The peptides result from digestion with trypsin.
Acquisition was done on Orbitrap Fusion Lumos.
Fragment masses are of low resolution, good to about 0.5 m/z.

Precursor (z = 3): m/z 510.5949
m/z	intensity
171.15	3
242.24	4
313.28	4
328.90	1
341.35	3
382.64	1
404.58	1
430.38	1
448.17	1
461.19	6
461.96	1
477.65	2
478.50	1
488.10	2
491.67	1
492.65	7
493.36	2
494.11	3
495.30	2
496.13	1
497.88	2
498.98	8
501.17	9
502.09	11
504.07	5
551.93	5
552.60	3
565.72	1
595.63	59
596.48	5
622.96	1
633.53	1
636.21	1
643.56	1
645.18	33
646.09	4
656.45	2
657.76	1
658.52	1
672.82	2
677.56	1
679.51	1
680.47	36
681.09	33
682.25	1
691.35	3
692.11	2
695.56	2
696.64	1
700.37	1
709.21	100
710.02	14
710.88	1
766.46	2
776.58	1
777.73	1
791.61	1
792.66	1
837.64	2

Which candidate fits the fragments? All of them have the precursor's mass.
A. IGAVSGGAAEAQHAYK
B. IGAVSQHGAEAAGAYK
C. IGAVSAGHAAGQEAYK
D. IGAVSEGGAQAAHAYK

C (IGAVSAGHAAGQEAYK).

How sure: secure
What each peak is: b2 (171.15) | b3 (242.24) | a4 (313.28) | b4 (341.35) | y4-NH3 (493.36) | b12-H2O^2 (502.09) | y11^2 (551.93) | y12^2 (595.63) | y13^2 (645.18) | y14^2 (680.47) | y15^2 (709.21) | y7 (766.46)